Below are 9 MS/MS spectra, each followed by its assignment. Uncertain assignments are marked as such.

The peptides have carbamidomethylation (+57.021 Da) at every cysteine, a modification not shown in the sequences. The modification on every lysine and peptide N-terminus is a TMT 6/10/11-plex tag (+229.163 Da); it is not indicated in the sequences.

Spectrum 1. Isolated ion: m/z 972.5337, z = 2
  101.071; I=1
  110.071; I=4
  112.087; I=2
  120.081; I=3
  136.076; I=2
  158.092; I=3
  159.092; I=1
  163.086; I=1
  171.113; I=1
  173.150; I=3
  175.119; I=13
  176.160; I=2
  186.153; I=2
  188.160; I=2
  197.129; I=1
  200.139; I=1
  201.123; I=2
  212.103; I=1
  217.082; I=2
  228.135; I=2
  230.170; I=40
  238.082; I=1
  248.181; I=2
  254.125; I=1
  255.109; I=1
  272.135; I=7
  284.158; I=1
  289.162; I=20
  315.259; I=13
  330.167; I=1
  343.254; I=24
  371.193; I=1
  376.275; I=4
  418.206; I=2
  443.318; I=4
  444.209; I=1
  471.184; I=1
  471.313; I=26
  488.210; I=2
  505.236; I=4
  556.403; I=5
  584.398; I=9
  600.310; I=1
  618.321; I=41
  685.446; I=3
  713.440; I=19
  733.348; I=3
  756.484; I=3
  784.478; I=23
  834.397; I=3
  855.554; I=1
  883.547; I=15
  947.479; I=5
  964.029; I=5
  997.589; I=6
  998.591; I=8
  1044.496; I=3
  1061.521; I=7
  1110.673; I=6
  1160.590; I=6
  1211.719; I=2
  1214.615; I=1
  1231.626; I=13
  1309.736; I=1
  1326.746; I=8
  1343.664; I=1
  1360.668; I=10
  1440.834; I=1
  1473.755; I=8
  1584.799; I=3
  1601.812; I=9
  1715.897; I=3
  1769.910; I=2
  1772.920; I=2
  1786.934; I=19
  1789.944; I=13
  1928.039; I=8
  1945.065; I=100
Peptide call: LQLEAVNITDLSENR - very strong, 99%
Mods: only the fixed ones
Chemical formula: C80[13C]4H143N22[15N]O29
Cleavages seen: 14 of 14
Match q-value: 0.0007
Protein's organism: Homo sapiens
Annotation: y1 (175.12); y2 (289.16); y3 (418.21); y4 (505.24); y5 (618.32); y6 (733.35); y7 (834.40); y8 (947.48); y9 (1061.52); y10 (1160.59); y11 (1231.63); y12 (1360.67); y13 (1473.76); y14 (1601.81); b1 (343.25); b2 (471.31); b3 (584.40); b4 (713.44); b5 (784.48); b6 (883.55); b7 (997.59); b8 (1110.67); b9 (1211.72); b10 (1326.75); y1-NH3 (158.09); y2-NH3 (272.14); y4-NH3 (488.21); y5-H2O (600.31); y9-NH3 (1044.50); y14-NH3 (1584.80); a1 (315.26); a2 (443.32); a3 (556.40); a4 (685.45); a5 (756.48); a6 (855.55); parent-NH3++ (964.03); internal AV (171.11); internal NI-CO (200.14); internal LS (201.12); internal TD (217.08); internal NI (228.14); internal ITD (330.17); internal QLE (371.19); internal NITD (444.21); imm. Q (101.07); imm. R-NH3 (112.09); whole tag (230.17)

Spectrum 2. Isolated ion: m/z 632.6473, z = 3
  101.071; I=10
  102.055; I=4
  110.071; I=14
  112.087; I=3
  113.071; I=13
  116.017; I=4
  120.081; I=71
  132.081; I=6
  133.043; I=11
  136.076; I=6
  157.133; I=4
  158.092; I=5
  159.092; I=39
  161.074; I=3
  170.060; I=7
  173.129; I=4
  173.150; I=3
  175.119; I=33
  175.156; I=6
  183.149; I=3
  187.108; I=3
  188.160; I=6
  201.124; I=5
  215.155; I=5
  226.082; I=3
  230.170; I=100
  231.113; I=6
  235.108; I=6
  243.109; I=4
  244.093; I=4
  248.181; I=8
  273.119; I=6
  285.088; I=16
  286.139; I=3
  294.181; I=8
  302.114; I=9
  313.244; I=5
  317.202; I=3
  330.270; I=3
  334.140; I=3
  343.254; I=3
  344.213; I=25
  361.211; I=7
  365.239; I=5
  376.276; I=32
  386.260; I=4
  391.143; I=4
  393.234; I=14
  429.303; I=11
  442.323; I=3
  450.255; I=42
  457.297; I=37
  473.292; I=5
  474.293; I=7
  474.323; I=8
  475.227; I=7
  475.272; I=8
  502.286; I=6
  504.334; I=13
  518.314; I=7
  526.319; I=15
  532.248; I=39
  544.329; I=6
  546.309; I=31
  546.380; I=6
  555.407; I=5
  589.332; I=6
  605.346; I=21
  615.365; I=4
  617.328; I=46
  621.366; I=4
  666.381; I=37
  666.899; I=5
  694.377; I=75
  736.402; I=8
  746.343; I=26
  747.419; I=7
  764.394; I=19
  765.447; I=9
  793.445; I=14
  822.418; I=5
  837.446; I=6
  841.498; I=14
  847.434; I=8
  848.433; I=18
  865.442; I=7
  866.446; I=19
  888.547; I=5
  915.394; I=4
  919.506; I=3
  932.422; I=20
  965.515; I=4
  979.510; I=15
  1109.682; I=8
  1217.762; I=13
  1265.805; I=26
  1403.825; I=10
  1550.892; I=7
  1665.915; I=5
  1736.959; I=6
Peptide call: NICFTVWDVGGQDR - very strong, 99%
Mods: only the fixed ones
Chemical formula: C80[13C]4H127N22[15N]O25S
Cleavages seen: 10 of 13
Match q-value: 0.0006
Protein's organism: Homo sapiens
Annotation: y1 (175.12); y4 (475.23); y5 (532.25); y7 (746.34); y8 (932.42); b1 (344.21); b2 (457.30); b3 (617.33); b4 (764.39); b5 (865.44); y1-NH3 (158.09); y2-NH3 (273.12); y8-NH3 (915.39); b5-H2O (847.43); a2 (429.30); a3 (589.33); a4 (736.40); a5 (837.45); internal GGQ (243.11); imm. Q (101.07); imm. R-NH3 (112.09); imm. F (120.08); imm. C(cam) (133.04); imm. W (159.09); whole tag (230.17)

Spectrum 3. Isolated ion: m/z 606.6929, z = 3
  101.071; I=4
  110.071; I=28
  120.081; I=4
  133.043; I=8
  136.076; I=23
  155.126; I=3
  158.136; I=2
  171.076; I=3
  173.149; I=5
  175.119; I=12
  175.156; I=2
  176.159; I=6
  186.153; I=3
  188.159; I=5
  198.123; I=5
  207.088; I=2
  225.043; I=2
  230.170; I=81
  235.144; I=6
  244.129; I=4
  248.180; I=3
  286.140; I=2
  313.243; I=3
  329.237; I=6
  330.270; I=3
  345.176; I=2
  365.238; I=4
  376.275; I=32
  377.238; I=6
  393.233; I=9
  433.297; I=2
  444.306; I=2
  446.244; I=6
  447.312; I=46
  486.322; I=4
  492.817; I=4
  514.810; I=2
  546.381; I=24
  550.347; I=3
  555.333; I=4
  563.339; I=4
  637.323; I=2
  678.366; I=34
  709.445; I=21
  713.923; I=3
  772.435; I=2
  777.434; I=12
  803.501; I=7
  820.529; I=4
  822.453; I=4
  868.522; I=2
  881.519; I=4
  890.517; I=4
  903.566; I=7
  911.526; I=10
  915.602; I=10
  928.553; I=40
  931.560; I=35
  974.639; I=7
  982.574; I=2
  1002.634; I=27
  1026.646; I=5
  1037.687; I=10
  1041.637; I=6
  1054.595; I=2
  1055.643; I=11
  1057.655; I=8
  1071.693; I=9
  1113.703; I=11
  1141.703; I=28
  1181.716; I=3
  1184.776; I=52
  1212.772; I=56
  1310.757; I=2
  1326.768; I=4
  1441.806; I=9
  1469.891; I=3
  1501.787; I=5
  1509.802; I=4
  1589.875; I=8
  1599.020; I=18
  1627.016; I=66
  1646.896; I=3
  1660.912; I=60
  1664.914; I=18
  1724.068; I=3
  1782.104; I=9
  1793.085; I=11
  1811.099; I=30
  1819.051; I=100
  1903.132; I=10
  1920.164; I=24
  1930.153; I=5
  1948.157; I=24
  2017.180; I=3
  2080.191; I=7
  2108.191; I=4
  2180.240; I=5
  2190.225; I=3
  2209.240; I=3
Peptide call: YVADVLPGKNQR - strong, 90%
Mods: only the fixed ones
Chemical formula: C76[13C]8H138N20[15N]2O22
Cleavages seen: 7 of 11
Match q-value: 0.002
Protein's organism: Homo sapiens
Annotation: y1 (175.12); y6 (928.55); y7 (1041.64); y10 (1326.77); b1 (393.23); b3 (563.34); b4 (678.37); b5 (777.43); b6 (890.52); y6-NH3 (911.53); a1 (365.24); imm. Q (101.07); imm. Y (136.08); whole tag (230.17)

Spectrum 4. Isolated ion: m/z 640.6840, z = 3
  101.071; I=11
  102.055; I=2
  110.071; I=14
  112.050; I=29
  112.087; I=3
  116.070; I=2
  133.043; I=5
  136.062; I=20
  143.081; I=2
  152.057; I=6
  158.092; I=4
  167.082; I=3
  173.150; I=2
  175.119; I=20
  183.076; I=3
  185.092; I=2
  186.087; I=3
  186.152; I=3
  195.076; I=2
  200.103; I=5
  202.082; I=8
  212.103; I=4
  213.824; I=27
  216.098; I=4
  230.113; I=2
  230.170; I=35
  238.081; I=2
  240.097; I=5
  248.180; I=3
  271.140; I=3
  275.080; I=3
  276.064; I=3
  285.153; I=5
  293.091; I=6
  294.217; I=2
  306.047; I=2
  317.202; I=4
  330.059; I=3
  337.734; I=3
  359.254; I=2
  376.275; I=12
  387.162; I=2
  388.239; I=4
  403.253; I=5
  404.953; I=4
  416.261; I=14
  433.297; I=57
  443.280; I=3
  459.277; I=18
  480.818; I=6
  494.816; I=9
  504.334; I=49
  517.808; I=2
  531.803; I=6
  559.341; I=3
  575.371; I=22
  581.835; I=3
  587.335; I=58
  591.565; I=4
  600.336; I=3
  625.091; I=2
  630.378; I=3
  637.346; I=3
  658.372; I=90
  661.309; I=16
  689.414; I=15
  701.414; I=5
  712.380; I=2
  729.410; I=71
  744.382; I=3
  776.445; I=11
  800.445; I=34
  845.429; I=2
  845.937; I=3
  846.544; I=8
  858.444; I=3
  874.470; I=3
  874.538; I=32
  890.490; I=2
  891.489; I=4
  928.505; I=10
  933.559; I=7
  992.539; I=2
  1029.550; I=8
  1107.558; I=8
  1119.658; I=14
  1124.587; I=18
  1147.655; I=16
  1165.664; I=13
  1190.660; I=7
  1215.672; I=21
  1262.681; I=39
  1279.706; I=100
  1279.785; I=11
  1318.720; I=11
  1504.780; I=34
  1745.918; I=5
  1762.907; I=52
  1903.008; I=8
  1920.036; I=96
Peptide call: SKMQEQQADLQR - strong, 90%
Mods: only the fixed ones
Chemical formula: C74[13C]8H140N22[15N]2O26S
Cleavages seen: 9 of 11
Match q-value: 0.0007
Protein's organism: Homo sapiens
Annotation: y1 (175.12); y3 (416.26); y7 (858.44); b1 (317.20); b2++ (337.73); b3++ (403.25); b4 (933.56); b5++ (531.80); b6 (1190.66); b7 (1318.72); b9 (1504.78); b11 (1745.92); y1-NH3 (158.09); b9-NH3++ (744.38); parent (1920.04); imm. Q (101.07); imm. E (102.06); imm. R-NH3 (112.09); whole tag (230.17)
Probably mixed in: SAAQAAAQTNSNAAGK, charge 3, m/z 640.35; its peaks: y1 (376.28); b2 (388.24); y2 (433.30); b3 (459.28); y3 (504.33); y4 (575.37); b4 (587.34); b5 (658.37); y5 (689.41); b6 (729.41); y6 (776.45); b7 (800.45); y7 (890.49); b8 (928.51); b9 (1029.55)

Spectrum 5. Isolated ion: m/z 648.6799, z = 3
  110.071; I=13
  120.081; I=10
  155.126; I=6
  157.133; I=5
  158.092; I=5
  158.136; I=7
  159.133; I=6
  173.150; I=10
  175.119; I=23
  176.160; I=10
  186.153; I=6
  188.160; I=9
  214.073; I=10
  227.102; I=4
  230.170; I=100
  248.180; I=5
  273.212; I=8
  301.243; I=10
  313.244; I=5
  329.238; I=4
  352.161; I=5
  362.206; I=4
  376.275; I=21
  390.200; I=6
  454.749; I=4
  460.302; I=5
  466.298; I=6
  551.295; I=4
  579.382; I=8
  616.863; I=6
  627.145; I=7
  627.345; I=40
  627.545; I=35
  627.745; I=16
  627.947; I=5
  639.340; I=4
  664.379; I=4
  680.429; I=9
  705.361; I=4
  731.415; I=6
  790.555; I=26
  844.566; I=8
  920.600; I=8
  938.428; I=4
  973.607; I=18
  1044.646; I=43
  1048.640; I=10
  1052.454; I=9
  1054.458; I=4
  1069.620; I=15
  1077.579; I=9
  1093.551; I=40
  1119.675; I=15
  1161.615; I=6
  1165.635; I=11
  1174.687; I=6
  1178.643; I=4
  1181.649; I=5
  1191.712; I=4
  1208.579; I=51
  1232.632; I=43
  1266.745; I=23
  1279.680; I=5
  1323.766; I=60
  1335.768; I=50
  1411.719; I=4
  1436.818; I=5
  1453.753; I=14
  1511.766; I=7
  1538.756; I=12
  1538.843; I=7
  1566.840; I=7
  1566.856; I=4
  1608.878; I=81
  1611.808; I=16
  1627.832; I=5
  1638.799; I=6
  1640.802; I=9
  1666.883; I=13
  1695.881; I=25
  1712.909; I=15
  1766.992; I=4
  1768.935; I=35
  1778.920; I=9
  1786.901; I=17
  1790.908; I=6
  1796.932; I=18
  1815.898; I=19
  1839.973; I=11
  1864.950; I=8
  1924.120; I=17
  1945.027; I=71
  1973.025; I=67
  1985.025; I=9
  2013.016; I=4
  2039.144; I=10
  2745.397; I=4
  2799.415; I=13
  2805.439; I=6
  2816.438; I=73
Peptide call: SHQGLDRQELSFAAR - strong, 90%
Mods: only the fixed ones
Chemical formula: C80[13C]4H135N26[15N]O26
Cleavages seen: 6 of 14
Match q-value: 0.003
Protein's organism: Homo sapiens
Annotation: y1 (175.12); y5 (551.30); y6 (664.38); y9 (1077.58); b4 (639.34); b12 (1627.83); y1-NH3 (158.09); imm. H (110.07); imm. F (120.08); whole tag (230.17)

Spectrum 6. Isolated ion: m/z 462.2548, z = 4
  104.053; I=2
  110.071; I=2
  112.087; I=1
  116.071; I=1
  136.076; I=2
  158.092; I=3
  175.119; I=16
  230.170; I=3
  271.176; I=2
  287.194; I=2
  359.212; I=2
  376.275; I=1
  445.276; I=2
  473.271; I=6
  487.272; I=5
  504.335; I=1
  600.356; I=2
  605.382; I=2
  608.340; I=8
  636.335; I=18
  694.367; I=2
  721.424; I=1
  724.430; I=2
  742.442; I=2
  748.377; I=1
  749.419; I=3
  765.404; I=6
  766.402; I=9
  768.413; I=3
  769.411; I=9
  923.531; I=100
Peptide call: EQIMMLEHTQK - strong, 90%
Mods: only the fixed ones
Chemical formula: C74[13C]8H138N18[15N]2O23S2
Cleavages seen: 7 of 10
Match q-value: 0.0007
Protein's organism: Homo sapiens
Annotation: y1 (376.28); y2 (504.34); y3 (605.38); y4 (742.44); b1 (359.21); b2 (487.27); b3 (600.36); y4-H2O (724.43); imm. M (104.05); imm. H (110.07); whole tag (230.17)

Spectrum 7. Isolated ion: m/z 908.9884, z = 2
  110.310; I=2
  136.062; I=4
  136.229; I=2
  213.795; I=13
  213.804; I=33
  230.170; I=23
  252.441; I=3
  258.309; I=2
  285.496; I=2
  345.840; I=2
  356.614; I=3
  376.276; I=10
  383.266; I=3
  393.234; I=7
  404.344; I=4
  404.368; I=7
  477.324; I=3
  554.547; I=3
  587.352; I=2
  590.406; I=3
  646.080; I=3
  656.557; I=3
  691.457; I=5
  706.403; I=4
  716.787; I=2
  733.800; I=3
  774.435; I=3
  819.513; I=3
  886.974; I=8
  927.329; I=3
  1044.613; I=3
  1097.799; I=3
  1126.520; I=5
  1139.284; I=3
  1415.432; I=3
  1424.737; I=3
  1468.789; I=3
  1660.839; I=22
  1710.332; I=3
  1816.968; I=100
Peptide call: YSGSEGSTQTLTK - strong, 90%
Mods: only the fixed ones
Chemical formula: C72[13C]8H131N17[15N]2O28
Cleavages seen: 6 of 12
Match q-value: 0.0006
Protein's organism: Homo sapiens
Annotation: y1 (376.28); y2 (477.32); y3 (590.41); y4 (691.46); y5 (819.51); y12 (1424.74); b1 (393.23); b9 (1126.52); parent (1816.97); whole tag (230.17)

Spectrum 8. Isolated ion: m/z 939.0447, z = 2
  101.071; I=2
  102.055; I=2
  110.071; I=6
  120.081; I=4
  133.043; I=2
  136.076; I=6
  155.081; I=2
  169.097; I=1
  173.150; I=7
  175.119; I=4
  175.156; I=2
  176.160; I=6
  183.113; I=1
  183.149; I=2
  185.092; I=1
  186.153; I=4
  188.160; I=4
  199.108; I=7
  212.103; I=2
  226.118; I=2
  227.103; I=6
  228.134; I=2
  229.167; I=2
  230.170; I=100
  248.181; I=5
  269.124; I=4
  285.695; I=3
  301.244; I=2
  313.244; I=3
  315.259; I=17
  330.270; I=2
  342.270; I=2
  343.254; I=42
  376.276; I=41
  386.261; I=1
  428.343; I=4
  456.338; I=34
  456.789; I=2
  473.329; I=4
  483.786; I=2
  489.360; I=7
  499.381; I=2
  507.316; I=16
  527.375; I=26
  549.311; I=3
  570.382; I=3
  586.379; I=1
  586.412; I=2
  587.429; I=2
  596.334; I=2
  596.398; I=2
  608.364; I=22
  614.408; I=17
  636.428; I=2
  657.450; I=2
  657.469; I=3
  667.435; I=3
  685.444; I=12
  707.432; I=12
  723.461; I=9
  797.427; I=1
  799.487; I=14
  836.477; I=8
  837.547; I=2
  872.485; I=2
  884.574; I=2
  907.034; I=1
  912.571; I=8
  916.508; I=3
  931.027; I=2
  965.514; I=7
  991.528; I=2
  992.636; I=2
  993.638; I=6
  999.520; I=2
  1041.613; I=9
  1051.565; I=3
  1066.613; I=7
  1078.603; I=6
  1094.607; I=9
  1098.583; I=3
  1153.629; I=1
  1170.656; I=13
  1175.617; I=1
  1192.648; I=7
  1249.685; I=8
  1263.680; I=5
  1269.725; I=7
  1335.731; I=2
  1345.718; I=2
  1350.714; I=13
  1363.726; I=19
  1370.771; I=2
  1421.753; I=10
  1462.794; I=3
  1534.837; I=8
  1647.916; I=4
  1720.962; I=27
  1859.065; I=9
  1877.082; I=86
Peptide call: LLASANLEEVTMK - very strong, 99%
Mods: only the fixed ones
Chemical formula: C77[13C]8H147N17[15N]2O25S
Cleavages seen: 12 of 12
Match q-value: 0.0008
Protein's organism: Homo sapiens
Annotation: y1 (376.28); y2 (507.32); y3 (608.36); y4 (707.43); y5 (836.48); y6 (965.51); y7 (1078.60); y8 (1192.65); y9 (1263.68); y10 (1350.71); y11 (1421.75); y12 (1534.84); b1 (343.25); b2 (456.34); b3 (527.38); b4 (614.41); b5 (685.44); b6 (799.49); b7 (912.57); b8 (1041.61); b9 (1170.66); b10 (1269.73); b11 (1370.77); y8-NH3 (1175.62); b4-H2O (596.40); b5-H2O (667.44); b9-NH3 (1153.63); a1 (315.26); a2 (428.34); a3 (499.38); a4 (586.41); a5 (657.45); a7 (884.57); parent (1877.08); internal NL (228.13); imm. E (102.06); whole tag (230.17)

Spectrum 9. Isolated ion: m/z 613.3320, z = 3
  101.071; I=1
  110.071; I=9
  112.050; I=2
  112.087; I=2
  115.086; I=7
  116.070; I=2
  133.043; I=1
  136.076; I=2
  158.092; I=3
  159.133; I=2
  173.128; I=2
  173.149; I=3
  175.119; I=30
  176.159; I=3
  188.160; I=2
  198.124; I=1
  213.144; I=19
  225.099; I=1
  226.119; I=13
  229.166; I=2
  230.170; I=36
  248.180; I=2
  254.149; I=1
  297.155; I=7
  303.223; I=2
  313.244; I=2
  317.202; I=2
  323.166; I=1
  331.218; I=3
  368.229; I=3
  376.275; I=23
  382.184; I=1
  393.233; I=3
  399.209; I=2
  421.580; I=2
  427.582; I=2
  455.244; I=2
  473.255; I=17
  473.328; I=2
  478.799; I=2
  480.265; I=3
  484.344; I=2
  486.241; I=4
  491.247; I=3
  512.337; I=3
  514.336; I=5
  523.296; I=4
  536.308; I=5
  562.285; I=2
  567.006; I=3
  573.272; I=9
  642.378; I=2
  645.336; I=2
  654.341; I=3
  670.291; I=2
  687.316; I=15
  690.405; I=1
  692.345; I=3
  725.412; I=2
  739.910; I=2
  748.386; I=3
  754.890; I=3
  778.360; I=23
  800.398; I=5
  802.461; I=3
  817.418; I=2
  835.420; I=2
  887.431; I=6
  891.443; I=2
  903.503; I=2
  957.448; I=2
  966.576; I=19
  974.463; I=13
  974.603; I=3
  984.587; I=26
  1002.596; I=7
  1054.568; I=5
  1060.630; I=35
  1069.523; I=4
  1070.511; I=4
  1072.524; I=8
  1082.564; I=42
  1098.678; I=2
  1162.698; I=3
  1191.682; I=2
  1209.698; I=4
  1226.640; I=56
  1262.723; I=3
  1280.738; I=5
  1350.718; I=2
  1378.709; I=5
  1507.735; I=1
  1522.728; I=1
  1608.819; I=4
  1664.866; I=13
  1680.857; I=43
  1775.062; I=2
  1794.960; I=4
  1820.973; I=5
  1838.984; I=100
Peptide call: TCATDLQTKADR - weak, 50%
Annotation: y1 (175.12); y7 (1060.63); b1 (331.22); b2 (491.25); b3 (562.29); b5 (778.36); b6 (891.44); y1-NH3 (158.09); y5-NH3 (802.46); a1 (303.22); imm. Q (101.07); imm. R-NH3 (112.09); imm. C(cam) (133.04); whole tag (230.17)

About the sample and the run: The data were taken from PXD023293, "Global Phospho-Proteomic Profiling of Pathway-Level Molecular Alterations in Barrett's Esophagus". Source organism: Homo sapiens. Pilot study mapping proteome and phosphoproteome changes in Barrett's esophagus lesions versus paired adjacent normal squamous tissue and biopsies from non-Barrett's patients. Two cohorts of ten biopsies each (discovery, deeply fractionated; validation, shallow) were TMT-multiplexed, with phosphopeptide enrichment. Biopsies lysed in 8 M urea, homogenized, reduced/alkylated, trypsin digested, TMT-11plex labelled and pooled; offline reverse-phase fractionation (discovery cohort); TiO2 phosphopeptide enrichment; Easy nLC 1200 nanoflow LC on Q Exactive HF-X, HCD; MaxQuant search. The protease used was trypsin. MS used: Q Exactive HF-X. The peak lists were processed by MaxQuant, which moves fragments of known charge to their 1+ m/z.